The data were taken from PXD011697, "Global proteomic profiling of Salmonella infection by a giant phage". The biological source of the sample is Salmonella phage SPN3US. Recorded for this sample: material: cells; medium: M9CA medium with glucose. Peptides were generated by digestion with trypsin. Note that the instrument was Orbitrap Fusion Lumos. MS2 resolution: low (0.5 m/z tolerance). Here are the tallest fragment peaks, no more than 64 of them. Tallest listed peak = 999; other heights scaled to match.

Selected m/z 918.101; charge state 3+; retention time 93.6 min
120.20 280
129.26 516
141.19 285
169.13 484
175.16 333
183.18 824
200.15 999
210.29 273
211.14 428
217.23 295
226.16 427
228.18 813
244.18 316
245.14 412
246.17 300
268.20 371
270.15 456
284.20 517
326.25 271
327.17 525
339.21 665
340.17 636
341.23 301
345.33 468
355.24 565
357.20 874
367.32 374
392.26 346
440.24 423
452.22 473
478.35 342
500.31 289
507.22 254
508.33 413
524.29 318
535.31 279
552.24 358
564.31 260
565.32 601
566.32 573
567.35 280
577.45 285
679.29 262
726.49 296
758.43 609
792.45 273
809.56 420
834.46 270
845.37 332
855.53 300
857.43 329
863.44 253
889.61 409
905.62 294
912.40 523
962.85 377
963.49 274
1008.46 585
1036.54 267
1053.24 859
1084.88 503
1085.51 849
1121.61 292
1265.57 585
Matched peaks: 175.16 (y(1)); 564.31 (y(4)); 679.29 (y(5)); 792.45 (y(6)); 863.44 (y(7)); 809.56 (y(14)^2+); 889.61 (y(15)^2+); 962.85 (y(16)^2+); 1036.54 (y(17)^2+); 1084.88 (y(18)^2+); 228.18 (b(2)); 357.20 (b(3)); 200.15 (a(2)); 912.40 (precursor-H2O^3+); 120.20 (imm. F)
Possible peptides:
- QVELNPFFC[+57.0215]PDADKLDALDELM[+15.9949]R, probability 0.99
Mods: carbamidomethylation on C9 and oxidation on M22
Calculated monoisotopic mass: 2751.2884 Da
Bonds covered: 12 of 22
Order taken from the database: Q1-V2, L4-N5, P10-D16, E20-M22